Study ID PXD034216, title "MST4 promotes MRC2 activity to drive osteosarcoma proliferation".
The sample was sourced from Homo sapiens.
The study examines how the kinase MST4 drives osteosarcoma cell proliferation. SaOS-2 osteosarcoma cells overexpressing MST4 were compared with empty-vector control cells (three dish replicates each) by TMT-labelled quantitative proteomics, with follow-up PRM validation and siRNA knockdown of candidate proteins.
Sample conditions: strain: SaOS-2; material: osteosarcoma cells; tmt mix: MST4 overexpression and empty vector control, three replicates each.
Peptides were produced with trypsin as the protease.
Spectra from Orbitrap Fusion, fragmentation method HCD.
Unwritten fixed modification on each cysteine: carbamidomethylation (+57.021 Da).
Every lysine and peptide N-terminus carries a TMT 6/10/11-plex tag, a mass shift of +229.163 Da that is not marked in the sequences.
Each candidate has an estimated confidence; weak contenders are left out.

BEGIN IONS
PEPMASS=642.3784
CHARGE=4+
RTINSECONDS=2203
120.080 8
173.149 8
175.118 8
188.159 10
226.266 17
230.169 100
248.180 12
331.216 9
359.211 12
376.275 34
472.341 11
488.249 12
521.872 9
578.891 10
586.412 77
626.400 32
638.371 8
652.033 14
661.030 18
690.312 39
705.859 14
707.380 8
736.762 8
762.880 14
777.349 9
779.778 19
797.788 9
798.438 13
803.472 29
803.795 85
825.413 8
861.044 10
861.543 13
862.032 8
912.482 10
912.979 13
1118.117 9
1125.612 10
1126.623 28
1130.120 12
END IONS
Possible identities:
- EESDSFKENVKPIK, probability 0.99
Modifications: only the fixed ones | Monoisotopic mass: 2565.4825 Da | Precursor error: +0.8 ppm | Explained intensity: 54% | Bonds covered: 9 of 13 | From protein: Remodeling and spacing factor 1 (RSF1, Q96T23) | Taxon: Homo sapiens
Peak labels: 120.080 F immonium | 230.169 intact tag | 331.216 a1 | 359.211 b1 | 376.275 y1 | 472.341 y4(2+) | 488.249 b2 | 521.872 y5(2+) | 578.891 y6(2+) | 586.412 y3 | 626.400 y10(3+) | 661.030 b11(3+) | 690.312 b4 | 705.859 b8(2+) | 736.762 y13(3+) | 762.880 b9(2+) | 777.349 b5